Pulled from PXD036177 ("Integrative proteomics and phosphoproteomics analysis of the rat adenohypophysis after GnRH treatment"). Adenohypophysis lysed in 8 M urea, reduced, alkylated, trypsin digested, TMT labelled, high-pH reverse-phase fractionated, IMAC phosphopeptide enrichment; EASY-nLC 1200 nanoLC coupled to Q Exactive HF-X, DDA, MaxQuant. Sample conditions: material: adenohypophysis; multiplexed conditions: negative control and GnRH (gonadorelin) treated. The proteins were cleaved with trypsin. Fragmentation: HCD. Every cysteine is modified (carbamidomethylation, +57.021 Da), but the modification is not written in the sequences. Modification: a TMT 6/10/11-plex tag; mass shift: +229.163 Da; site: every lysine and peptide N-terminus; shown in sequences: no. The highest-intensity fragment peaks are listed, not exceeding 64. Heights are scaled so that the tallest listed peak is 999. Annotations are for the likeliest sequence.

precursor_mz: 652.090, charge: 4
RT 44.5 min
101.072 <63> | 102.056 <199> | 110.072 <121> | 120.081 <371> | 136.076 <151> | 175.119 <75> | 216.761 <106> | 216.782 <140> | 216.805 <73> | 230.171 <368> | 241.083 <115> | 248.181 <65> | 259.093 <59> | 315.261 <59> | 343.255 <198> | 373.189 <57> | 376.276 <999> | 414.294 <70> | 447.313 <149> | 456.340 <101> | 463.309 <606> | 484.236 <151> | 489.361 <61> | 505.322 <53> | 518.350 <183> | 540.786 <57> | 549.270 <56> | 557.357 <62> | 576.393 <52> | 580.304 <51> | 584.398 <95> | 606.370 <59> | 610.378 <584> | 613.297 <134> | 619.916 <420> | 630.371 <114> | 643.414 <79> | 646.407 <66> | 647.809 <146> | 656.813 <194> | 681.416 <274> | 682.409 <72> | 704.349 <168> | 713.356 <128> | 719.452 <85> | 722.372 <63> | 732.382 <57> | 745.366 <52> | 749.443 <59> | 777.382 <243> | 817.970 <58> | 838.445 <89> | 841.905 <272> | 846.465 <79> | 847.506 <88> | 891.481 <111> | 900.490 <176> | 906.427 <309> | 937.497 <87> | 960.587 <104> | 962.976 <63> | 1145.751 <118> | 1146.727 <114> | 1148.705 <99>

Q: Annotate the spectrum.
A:
101.072: imm. Q
102.056: imm. E
110.072: imm. H
120.081: imm. F
230.171: cleaved tag
241.083: int. EE-H2O
259.093: int. EE
376.276: y1
463.309: y2
549.270: b7(2+)
610.378: y3
613.297: b8(2+)
647.809: b9-H2O(2+)
656.813: b9(2+)
681.416: y4
704.349: b10-H2O(2+)
713.356: b10(2+)
777.382: b11(2+)
841.905: b12(2+)
906.427: b13(2+)
937.497: b6
962.976: b14(2+)

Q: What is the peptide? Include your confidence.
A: {"VDLENHCQSLQEELAFSK": "almost certain"}
Looks chimeric with: LLQLTEK, 2+, precursor 651.92. Ions: b2 456.340, y2 505.322, b3 584.398, y3 606.370, y4 719.452, y5 847.506